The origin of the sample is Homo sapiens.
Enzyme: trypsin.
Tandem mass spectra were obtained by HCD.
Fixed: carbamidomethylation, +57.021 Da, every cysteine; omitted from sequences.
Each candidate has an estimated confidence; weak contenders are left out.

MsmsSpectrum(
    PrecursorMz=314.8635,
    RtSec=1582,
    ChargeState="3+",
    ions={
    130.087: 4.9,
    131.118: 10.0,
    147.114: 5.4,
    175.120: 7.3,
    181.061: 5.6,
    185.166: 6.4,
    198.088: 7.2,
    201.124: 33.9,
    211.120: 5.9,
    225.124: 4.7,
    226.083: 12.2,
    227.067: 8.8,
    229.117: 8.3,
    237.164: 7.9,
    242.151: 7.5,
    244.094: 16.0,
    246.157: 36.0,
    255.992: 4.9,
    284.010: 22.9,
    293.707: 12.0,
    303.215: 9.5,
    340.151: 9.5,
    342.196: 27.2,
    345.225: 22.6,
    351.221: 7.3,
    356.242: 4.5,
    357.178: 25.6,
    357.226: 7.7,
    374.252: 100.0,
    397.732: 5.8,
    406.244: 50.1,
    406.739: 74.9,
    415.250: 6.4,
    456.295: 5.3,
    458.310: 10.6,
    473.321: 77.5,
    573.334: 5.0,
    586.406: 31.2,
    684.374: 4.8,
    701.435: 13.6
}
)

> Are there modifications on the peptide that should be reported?
No, there is none to report.

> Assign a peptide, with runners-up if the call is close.
IQDLVARK
Confidence: almost certain

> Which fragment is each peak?
130.087 [y1-NH3], 147.114 [y1], 201.124 [internal DL-CO], 225.124 [b2-NH3], 229.117 [internal DL], 237.164 [y4^2+], 242.151 [b2], 244.094 [internal QD], 293.707 [y5^2+], 303.215 [y2], 340.151 [b3-NH3], 351.221 [y6^2+], 356.242 [y3-H2O], 357.178 [b3], 357.226 [y3-NH3], 374.252 [y3], 406.244 [y7-H2O^2+], 406.739 [y7-NH3^2+], 415.250 [y7^2+], 456.295 [y4-NH3], 473.321 [y4], 586.406 [y5], 701.435 [y6]

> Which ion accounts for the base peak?
The ion y3 gives the peak at m/z 374.252; it corresponds to the last 3 residues (ARK), charge 1+.

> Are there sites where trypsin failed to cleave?
1 (after R7).